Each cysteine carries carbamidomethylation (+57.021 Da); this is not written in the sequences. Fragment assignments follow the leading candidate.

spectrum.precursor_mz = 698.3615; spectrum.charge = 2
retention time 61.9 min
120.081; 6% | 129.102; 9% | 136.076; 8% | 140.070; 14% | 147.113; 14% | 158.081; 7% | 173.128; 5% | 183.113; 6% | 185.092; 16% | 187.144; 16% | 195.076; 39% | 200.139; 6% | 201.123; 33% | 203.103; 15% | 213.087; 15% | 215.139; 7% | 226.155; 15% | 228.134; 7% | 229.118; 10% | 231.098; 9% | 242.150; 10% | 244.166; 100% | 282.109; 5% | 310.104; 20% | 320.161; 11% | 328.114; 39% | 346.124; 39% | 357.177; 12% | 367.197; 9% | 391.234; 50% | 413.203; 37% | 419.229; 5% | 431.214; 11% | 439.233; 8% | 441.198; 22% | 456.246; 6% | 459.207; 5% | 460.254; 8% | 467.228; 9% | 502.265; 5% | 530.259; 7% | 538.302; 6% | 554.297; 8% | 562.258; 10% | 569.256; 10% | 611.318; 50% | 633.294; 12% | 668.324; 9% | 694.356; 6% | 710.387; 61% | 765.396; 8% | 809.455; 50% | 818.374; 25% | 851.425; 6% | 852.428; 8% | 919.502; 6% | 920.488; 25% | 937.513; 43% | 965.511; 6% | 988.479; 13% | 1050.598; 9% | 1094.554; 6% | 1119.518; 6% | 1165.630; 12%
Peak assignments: 147.113 -> y1; 244.166 -> y2; 391.234 -> y3; 554.297 -> y4; 611.318 -> y5; 710.387 -> y6; 809.455 -> y7; 937.513 -> y8; 1050.598 -> y9; 1165.630 -> y10; 231.098 -> b2; 346.124 -> b3; 459.207 -> b4; 129.102 -> y1-H2O; 226.155 -> y2-H2O; 920.488 -> y8-NH3; 213.087 -> b2-H2O; 328.114 -> b3-H2O; 441.198 -> b4-H2O; 569.256 -> b5-H2O; 668.324 -> b6-H2O; 203.103 -> a2; 431.214 -> a4; 200.139 -> int(QV-CO); 201.123 -> int(DI-CO); 228.134 -> int(QV); 229.118 -> int(DI); 242.150 -> int(IQ); 320.161 -> int(VGY); 357.177 -> int(DIQ); 419.229 -> int(VVGY); 456.246 -> int(DIQV); 467.228 -> int(VGYF); 120.081 -> immonium F; 136.076 -> immonium Y
First choice: ETDIQVVGYFPK, 99%
Chemical formula: C65H98N14O20 | Calculated mass: 1394.7082 Da | Matched intensity: 69% | Residues the ladder does not order: E1-T2

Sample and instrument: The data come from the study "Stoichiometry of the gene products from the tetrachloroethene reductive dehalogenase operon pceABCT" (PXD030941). Taxonomy: Dehalobacter restrictus. Enzymatic digestion was performed using trypsin. MS/MS on Orbitrap Exploris 480, fragmentation by HCD.